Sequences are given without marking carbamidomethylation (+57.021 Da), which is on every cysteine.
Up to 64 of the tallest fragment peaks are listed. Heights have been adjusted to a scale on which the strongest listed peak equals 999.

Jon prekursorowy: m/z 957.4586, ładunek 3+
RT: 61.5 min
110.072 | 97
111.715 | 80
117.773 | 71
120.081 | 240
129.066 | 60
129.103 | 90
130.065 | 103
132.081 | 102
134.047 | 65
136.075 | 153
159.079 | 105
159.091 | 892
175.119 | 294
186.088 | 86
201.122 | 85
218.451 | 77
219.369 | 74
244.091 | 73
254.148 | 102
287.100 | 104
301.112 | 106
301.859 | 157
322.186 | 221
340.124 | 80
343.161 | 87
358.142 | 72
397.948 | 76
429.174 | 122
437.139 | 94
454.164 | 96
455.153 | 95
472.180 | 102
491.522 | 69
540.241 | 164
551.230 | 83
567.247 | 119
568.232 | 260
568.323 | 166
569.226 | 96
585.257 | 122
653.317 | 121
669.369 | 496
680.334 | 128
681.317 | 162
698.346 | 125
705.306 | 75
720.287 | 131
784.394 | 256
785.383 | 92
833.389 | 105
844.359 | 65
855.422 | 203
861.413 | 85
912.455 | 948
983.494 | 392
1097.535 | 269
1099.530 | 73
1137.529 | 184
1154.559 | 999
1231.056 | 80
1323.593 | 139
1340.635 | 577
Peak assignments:
175.119: y1
322.186: y2
568.323: y4
669.369: y5
784.394: y6
855.422: y7
912.455: y8
983.494: y9
1097.535: y10
1154.559: y11
1340.635: y12
186.088: b3
472.180: b6
585.257: b7
698.346: b8
861.413: b9
1137.529: y11-NH3
1323.593: y12-NH3
340.124: b5-NH3
454.164: b6-H2O
455.153: b6-NH3
567.247: b7-H2O
568.232: b7-NH3
680.334: b8-H2O
681.317: b8-NH3
129.066: int GA
244.091: int DQ
287.100: int GND
301.112: int GGAD
343.161: int NDI
120.081: F immonium
136.075: Y immonium
159.091: W immonium
Interpretation: GGAGNDIIYGAGGADQLWGNAGADTFVFR 99%
Modifications: none; Molecular formula: C127H184N36O41; Calculated monoisotopic mass: 2869.3420 Da; Precursor mass error: +4.2 ppm; Intensity explained: 75%; Bond coverage: 16 of 28

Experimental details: Protein cleavage by trypsin. MS/MS on Q Exactive, fragmentation by HCD.